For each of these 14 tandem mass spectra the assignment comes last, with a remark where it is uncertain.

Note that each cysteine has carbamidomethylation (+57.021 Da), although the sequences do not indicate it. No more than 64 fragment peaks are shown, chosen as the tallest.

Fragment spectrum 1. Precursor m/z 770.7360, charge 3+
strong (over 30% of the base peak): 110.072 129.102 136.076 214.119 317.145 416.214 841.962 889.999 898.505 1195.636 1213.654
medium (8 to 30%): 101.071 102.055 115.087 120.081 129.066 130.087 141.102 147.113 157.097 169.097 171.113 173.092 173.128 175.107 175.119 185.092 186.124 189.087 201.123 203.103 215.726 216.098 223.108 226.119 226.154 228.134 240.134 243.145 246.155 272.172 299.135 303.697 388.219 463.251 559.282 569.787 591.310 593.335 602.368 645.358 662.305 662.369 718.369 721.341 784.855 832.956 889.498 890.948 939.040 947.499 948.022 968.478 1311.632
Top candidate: not identified

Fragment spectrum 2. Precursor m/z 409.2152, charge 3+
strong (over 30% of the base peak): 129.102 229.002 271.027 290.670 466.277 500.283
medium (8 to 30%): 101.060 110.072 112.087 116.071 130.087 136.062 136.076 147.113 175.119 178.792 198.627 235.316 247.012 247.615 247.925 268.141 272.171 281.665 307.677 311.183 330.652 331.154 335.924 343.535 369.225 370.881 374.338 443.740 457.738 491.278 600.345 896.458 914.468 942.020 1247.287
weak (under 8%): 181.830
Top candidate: no peptide assigned

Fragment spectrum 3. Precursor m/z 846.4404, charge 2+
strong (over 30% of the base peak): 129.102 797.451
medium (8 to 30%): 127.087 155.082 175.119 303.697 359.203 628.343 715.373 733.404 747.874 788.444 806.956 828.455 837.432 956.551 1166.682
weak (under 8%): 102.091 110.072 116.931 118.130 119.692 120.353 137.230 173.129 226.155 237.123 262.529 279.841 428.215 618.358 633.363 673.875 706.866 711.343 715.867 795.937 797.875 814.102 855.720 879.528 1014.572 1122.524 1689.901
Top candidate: KTES(ph)PIKLSPATPSR [0.90]; alternatively KT(ph)ESPIKLSPATPSR [0.10]
Annotated peaks, taking the likeliest candidate:
mz,ion
797.45,precursor-H3PO4^2
1166.68,y11
837.43,precursor-H2O^2
715.37,y7
828.46,y8
628.34,y6
175.12,y1
956.55,y9
733.40,y14-H3PO4^2
715.87,b13^2
879.53,b8-H3PO4
706.87,b13-H2O^2
618.36,b12-H3PO4^2
428.22,b4-H3PO4

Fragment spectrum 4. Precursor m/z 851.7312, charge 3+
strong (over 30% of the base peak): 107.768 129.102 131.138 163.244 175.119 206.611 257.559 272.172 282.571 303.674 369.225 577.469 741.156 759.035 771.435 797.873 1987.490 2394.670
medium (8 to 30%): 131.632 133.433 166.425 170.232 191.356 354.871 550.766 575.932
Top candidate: no peptide assigned

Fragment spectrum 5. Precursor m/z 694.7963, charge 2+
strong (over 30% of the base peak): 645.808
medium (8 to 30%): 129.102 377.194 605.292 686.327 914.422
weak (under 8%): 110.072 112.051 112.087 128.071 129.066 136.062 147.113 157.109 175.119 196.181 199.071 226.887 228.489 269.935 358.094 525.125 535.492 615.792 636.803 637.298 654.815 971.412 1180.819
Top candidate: unassigned

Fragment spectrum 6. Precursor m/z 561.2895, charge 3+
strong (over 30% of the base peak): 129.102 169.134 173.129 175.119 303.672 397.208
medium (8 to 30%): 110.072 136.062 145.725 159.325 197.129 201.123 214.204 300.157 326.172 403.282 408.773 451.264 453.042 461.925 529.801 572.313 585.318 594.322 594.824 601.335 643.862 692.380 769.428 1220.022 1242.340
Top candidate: no reliable match

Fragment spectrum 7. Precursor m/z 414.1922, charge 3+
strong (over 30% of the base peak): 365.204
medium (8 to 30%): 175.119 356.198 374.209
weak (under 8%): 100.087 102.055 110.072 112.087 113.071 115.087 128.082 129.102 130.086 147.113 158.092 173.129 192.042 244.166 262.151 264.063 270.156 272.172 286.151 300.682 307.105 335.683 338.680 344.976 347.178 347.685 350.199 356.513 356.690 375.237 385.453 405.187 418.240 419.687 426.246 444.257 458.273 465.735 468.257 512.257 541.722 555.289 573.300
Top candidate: HLY(ph)EVTSSPK [0.60]; alternatively HLYEVT(ph)SSPK [0.15]; alternatively HLYEVTSS(ph)PK [0.05]
Annotated peaks, taking the likeliest candidate:
mz,ion
365.20,y7-H2O^2
374.21,y7^2
129.10,y1-H2O
110.07,imm(H)
300.68,y6-H2O^2
244.17,y2
147.11,y1
130.09,y1-NH3
418.24,y4
102.06,imm(E)

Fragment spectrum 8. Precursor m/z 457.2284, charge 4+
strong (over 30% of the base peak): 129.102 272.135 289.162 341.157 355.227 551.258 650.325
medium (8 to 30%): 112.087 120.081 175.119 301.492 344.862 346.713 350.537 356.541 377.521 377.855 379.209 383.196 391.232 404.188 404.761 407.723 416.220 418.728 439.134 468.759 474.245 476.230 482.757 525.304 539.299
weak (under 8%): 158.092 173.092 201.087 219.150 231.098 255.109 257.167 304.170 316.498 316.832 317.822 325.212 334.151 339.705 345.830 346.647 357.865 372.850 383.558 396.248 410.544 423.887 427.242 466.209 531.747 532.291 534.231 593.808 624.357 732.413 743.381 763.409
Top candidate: none found

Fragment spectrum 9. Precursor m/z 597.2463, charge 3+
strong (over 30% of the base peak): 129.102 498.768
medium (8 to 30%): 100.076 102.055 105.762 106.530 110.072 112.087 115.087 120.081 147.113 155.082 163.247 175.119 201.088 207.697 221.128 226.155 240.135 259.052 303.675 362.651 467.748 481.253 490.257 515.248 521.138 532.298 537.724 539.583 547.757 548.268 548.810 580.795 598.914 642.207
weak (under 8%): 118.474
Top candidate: no peptide assigned

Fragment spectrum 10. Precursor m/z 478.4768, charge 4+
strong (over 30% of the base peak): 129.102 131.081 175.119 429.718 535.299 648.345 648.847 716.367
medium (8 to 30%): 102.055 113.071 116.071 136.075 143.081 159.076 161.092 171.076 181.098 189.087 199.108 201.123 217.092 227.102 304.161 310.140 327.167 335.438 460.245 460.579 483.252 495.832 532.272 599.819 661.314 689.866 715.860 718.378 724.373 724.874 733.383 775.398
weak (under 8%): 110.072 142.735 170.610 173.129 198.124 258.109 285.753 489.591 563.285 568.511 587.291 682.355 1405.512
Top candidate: not identified

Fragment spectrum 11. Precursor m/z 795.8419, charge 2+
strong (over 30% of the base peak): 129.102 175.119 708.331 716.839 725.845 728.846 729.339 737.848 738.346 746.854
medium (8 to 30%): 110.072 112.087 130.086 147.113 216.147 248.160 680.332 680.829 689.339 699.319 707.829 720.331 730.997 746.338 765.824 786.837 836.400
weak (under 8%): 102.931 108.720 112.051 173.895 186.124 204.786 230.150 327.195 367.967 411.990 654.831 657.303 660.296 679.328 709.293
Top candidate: no peptide assigned

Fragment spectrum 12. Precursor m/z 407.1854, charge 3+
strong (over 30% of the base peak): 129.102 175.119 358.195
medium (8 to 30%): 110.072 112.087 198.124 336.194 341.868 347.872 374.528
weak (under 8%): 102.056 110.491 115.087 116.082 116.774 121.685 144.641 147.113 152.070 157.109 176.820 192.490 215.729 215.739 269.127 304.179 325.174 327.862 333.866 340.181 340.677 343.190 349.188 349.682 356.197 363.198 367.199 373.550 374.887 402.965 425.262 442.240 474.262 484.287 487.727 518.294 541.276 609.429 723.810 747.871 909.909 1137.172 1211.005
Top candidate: unidentified

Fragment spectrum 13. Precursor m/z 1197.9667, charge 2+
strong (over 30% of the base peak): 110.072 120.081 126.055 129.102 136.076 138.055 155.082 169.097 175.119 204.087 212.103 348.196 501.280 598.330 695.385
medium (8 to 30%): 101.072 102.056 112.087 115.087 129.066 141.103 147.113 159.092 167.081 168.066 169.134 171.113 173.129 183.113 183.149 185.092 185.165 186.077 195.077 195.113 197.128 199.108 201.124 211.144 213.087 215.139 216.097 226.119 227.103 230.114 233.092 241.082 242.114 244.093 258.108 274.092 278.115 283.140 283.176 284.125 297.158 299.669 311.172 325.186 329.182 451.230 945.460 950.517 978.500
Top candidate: unidentified

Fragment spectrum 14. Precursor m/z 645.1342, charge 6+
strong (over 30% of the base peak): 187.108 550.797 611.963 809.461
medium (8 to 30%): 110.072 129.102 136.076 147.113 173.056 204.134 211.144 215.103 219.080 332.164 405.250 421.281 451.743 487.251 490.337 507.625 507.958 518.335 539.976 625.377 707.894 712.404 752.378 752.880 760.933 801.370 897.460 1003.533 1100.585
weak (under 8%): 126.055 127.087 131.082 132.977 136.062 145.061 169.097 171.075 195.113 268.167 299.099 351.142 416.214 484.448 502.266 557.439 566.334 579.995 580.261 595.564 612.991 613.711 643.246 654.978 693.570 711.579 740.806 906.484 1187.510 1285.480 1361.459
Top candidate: unidentified

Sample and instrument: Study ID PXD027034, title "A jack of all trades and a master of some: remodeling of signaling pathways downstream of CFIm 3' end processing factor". Species: Homo sapiens. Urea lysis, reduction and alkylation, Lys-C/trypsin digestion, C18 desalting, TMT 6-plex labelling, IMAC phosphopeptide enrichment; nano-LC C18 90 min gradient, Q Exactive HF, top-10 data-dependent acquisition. What were the spectra measured on? Q Exactive HF.